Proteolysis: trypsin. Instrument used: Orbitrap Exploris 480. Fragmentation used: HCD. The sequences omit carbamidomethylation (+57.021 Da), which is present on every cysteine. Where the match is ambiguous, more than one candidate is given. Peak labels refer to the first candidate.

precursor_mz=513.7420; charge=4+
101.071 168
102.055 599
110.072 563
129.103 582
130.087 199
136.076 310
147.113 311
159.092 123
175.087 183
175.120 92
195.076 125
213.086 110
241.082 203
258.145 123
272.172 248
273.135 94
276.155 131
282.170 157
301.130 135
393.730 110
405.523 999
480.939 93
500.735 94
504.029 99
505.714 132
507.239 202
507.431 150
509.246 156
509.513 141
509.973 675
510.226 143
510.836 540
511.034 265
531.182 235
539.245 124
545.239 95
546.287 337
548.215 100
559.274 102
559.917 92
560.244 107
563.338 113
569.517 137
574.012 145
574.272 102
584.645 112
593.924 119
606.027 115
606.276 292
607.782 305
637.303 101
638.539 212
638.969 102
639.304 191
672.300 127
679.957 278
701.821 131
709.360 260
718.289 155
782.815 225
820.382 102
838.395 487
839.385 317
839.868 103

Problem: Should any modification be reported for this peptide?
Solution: Negative.

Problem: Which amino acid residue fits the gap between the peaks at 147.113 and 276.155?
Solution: The difference is 129.042, which corresponds to glutamate (E), residue mass 129.043.

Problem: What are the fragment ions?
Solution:
| m/z | ion |
|---|---|
| 147.113 | y(1) +K |
| 276.155 | y(2) +E |
| 546.287 | y(5) +GNV |
| 709.360 | y(6) +Y |
| 838.395 | y(7) +E |
| 638.969 | y(16)^3 |
| 301.130 | b(2) +HY |
| 531.182 | b(4) +DD |
| 500.735 | b(8)^2 |
| 607.782 | b(10)^2 +VD |
| 405.523 | b(10)^3 |
| 672.300 | b(11)^2 +E |
| 559.917 | b(14)^3 +YGN |
| 129.103 | y(1)-H2O |
| 130.087 | y(1)-NH3 |
| 258.145 | y(2)-H2O |
| 820.382 | y(7)-H2O |
| 273.135 | a(2) |
| 509.246 | precursor-H2O^4 |
| 101.071 | immonium Q |
| 102.055 | immonium E |
| 110.072 | immonium H |
| 136.076 | immonium Y |
| 639.304 | y(16)^3+i |

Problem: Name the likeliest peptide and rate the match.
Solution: HYDDQGRKVDEYGNVEK
Estimated confidence: 0.99

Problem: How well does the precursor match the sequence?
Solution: The computed m/z is 513.7409; the error is therefore +2.2 ppm.

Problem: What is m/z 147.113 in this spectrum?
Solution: m/z 147.113 is identified as y(1), representing the last residue (K), charge 1+.

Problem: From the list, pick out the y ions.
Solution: y1, y2, y5, y6, y7 and y16.